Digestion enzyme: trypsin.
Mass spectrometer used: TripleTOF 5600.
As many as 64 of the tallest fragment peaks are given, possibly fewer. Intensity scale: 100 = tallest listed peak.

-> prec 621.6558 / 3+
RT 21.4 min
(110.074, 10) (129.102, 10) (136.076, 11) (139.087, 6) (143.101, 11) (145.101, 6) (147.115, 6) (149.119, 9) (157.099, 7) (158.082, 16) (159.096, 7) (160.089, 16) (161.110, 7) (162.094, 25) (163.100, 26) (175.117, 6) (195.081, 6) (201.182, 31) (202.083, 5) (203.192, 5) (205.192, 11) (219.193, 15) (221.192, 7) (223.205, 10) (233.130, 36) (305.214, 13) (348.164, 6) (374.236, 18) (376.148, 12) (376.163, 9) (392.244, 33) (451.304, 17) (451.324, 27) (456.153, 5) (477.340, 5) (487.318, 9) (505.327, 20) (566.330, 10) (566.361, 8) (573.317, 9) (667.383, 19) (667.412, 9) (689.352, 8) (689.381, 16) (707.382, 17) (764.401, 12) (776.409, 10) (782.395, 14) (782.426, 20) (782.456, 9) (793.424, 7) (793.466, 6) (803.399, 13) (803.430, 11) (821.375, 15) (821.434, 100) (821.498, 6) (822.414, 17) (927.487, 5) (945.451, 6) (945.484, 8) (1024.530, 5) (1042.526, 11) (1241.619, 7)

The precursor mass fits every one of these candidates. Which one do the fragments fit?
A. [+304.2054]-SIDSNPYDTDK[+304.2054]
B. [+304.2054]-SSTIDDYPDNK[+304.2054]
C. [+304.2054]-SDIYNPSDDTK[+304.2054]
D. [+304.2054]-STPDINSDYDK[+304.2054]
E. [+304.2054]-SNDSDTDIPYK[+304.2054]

A. Count the b and y ions that match: 9 for A, 2 for B, 4 for C, 2 for D and 2 for E.

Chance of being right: 99%
Labelled peaks:
451.324 y1
667.383 y3
782.426 y4
945.484 y5
1042.526 y6
392.244 b1
505.327 b2
707.382 b4
821.434 b5
764.401 y4-H2O
927.487 y5-H2O
1024.530 y6-H2O
487.318 b2-H2O
689.381 b4-H2O
803.430 b5-H2O
477.340 a2
376.148 internal PYD
136.076 Y immonium
305.214 intact tag